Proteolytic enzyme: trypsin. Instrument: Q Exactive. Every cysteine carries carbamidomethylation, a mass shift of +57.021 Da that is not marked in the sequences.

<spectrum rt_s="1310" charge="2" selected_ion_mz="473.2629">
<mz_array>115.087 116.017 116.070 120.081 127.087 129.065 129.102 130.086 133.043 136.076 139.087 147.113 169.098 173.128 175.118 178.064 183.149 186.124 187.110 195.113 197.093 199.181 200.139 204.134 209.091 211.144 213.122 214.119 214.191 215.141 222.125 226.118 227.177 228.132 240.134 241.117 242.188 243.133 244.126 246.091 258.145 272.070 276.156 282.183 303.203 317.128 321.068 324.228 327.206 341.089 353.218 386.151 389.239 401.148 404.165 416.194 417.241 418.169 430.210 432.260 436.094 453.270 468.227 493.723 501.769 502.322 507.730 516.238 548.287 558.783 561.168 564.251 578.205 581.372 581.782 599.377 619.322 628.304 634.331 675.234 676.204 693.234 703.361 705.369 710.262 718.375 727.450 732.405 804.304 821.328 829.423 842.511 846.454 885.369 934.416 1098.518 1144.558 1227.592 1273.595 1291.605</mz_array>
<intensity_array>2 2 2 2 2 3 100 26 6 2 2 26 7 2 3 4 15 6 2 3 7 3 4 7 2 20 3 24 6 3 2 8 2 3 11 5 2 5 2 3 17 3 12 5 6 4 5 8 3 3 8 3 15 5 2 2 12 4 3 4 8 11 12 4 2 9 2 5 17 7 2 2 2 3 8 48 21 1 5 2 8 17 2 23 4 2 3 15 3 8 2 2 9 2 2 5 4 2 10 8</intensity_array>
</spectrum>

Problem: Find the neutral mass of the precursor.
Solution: 944.511 Da, found by subtracting 1.00728 from the m/z and multiplying the difference by 2.

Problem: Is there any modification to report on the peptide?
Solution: None to report.

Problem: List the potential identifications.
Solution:
1) VNLAMNVGK [firm]

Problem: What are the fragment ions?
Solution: 129.102 = y1-H2O; 130.086 = y1-NH3; 147.113 = y1; 186.124 = a2; 187.110 = y2-NH3; 197.093 = b2-NH3; 204.134 = y2; 214.119 = b2; 303.203 = y3; 317.128 = int AMN; 327.206 = b3; 416.194 = int AMNV; 417.241 = y4; 430.210 = int NLAM; 548.287 = y5; 619.322 = y6; 732.405 = y7; 829.423 = y8-NH3; 846.454 = y8

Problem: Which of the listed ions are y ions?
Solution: y1, y2, y3, y4, y5, y6, y7 and y8.

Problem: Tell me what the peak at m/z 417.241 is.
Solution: The ion y4 gives the peak at m/z 417.241; it corresponds to the last 4 residues (NVGK), charge 1+.

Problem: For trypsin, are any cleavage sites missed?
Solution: Zero missed sites.

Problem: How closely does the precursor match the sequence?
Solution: The calculated m/z comes out at 473.2629, for an error of -0.1 ppm.